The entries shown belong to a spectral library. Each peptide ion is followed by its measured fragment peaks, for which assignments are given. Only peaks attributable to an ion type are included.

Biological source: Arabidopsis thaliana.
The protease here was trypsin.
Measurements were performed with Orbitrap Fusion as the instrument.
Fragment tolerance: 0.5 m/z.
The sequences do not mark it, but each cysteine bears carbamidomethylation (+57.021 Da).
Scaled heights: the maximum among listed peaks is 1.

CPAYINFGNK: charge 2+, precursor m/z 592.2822
129.26 / 0.58 [y1-H2O+], 133.18 / 0.25 [a1+], 136.20 / 0.54 [immonium Y], 147.20 / 0.32 [y1+], 244.21 / 0.23 [y2-NH3+], 258.18 / 0.30 [b2+]
261.27 / 0.22 [y2+], 318.29 / 0.17 [y3+], 329.24 / 0.76 [b3+], 447.25 / 0.20 [y4-H2O+], 464.30 / 0.19 [a4+], 465.38 / 0.23 [y4+]
492.32 / 0.20 [b4+], 512.62 / 1.00 [y9++], 583.27 / 0.94 [parent-H2O++], 692.47 / 0.81 [y6+], 693.44 / 0.27 [y6+ 13C], 855.49 / 0.63 [y7+]
856.51 / 0.29 [y7+ 13C], 926.57 / 0.61 [y8+], 927.56 / 0.40 [y8+ 13C], 1023.59 / 0.19 [y9+], 1024.61 / 0.13 [y9+ 13C], 1037.62 / 0.05 [b9+]
Match probability: 0.99

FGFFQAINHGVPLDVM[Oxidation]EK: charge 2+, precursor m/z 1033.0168
129.17 / 0.18 [y1-H2O+], 147.15 / 0.21 [y1+], 352.28 / 0.16 [b3+], 423.20 / 0.18 [y3+], 522.34 / 0.31 [y4+], 637.48 / 0.16 [y5+]
698.45 / 0.23 [b6+], 732.41 / 0.14 [y6-H2O+], 783.55 / 0.45 [a7+], 847.52 / 0.80 [y7+], 848.59 / 0.32 [y7+ 13C], 857.59 / 0.23 [y15++]
895.74 / 0.31 [b16++], 959.69 / 0.25 [y17++], 1003.56 / 0.45 [y9+], 1119.71 / 0.22 [b10+], 1218.65 / 1.00 [b11+], 1219.75 / 0.37 [b11+ 13C]
1254.81 / 0.19 [y11+], 1367.89 / 0.14 [y12+], 1438.78 / 0.16 [y13+], 1543.90 / 0.19 [b14+]
Match probability: 0.99

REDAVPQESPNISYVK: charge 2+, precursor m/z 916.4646
129.16 / 0.17 [a1+ or y1-H2O+], 136.20 / 0.11 [immonium Y], 147.16 / 0.28 [y1+], 246.23 / 0.22 [y2+], 286.11 / 0.09 [b2+], 401.30 / 0.27 [b3+]
409.32 / 0.19 [y3+], 472.32 / 0.12 [b4+], 496.42 / 0.23 [y4+], 497.36 / 0.09 [y4+ 13C], 543.40 / 0.10 [a5+], 571.37 / 1.00 [b5+]
572.40 / 0.31 [b5+ 13C], 609.50 / 0.13 [y5+], 669.09 / 0.24 [b12++], 712.59 / 0.21 [b13++], 793.99 / 0.18 [b14++], 907.73 / 0.73 [parent-H2O++]
925.51 / 0.25 [b8+], 1012.52 / 0.27 [b9+], 1013.52 / 0.11 [b9+ 13C], 1223.72 / 0.16 [b11+], 1261.73 / 0.43 [y11+], 1262.71 / 0.22 [y11+ 13C]
1308.72 / 0.09 [a12+], 1336.74 / 0.15 [b12+], 1337.85 / 0.10 [b12+ 13C], 1423.84 / 0.11 [b13+], 1431.93 / 0.08 [y13+], 1586.86 / 0.13 [b14+]
Match probability: 0.99